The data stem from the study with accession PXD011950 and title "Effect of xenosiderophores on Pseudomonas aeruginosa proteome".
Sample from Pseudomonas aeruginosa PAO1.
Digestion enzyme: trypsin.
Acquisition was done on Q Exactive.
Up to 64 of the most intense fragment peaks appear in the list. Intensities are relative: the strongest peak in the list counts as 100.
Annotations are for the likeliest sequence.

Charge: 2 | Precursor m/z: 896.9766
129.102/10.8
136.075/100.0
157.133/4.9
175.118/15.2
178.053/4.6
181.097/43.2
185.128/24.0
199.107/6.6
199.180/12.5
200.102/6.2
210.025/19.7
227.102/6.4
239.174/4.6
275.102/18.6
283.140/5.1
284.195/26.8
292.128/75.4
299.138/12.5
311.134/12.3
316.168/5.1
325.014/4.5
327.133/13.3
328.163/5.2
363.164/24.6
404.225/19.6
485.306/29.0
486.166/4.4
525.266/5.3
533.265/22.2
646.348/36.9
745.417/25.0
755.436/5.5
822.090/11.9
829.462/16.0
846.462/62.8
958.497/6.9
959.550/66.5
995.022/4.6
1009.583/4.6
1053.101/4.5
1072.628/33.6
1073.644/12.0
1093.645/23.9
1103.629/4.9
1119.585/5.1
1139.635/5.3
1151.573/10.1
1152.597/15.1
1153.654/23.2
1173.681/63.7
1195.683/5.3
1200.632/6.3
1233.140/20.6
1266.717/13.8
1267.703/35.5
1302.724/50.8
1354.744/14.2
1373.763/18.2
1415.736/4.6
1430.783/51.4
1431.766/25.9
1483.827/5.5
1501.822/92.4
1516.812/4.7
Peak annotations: 175.12 y1 | 404.23 y3 | 533.27 y4 | 646.35 y5 | 745.42 y6 | 846.46 y7 | 959.55 y8 | 1072.63 y9 | 1173.68 y10 | 1302.72 y11 | 1373.76 y12 | 1430.78 y13 | 1501.82 y14 | 292.13 b2 | 363.16 b3 | 275.10 b2-NH3 | 200.10 internal QA | 328.16 internal QAGA | 136.08 immonium Y
Candidate: YQAGAETLLTVLETQR 99%
Modified residues: none
Bond coverage: 13 of 15
Protein: Pyoverdine export outer membrane protein OpmQ (opmQ, Q9I189)
Position in protein: 417-432
Observed mass: 1791.939 Da
Residues whose order the peaks leave open: Y1-Q2, T14-Q15